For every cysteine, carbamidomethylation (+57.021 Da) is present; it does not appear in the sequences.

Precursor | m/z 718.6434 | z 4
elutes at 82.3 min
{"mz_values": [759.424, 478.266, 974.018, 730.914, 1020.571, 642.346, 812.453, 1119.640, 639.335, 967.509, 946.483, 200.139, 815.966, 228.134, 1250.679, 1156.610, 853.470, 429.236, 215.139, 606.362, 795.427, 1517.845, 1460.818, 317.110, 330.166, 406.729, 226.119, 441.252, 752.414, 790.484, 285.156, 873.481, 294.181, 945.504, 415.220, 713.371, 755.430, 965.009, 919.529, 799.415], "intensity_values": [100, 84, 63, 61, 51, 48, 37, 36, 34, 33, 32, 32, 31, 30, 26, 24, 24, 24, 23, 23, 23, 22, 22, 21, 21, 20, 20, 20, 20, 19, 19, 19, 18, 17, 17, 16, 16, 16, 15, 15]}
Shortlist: {"ITDVVNIGIGGSDLGPLMVTEALKPFSK": 0.99}
Mods: none | Monoisotopic mass: 2870.5463 Da | Intensity explained: 79% | Backbone bonds with an ion: 19 of 27 | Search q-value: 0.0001 | From protein: Glucose-6-phosphate isomerase (PSYICH_LOCUS11552, A0A9P0D3Q4) | Position in protein: 153-180 | Species: Psylliodes chrysocephalus | Observed mass: 2870.544 Da | Order not fixed by the main ion series: I1-T2, V5-N6, G11-S12, P16-L17, A22-L23, P25-K28
Peak identities: {"y4+": 478.266, "y5+": 606.362, "y7+": 790.484, "y8+": 919.529, "y9+": 1020.571, "y10+": 1119.640, "y11+": 1250.679, "y13+": 1460.818, "y13++": 730.914, "y14+": 1517.845, "y14++": 759.424, "y15++": 815.966, "y16++": 873.481, "y18++": 945.504, "y19++": 974.018, "b2+": 215.139, "b3+": 330.166, "b4+": 429.236, "b6+": 642.346, "b7+": 755.430, "b8+": 812.453, "y19-H2O++": 965.009, "b8-NH3+": 795.427, "int(NI-CO)": 200.139, "int(NI)": 228.134, "int(NIG)": 285.156, "int(GGSD)": 317.110, "int(TDVV)": 415.220, "int(PLMV)": 441.252}

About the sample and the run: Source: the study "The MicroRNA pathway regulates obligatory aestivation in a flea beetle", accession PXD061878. The sample comes from Psylliodes chrysocephalus. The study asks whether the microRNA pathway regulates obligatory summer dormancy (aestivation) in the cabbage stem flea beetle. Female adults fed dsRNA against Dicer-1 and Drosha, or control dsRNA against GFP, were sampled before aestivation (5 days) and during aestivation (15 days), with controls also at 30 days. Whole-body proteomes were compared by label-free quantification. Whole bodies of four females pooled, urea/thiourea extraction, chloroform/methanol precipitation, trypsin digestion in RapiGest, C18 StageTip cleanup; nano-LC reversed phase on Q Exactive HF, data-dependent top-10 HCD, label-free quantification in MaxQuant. Recorded for this sample: material: whole body, adult females (pool of 4). Protein cleavage by trypsin. The data were collected using HCD fragmentation.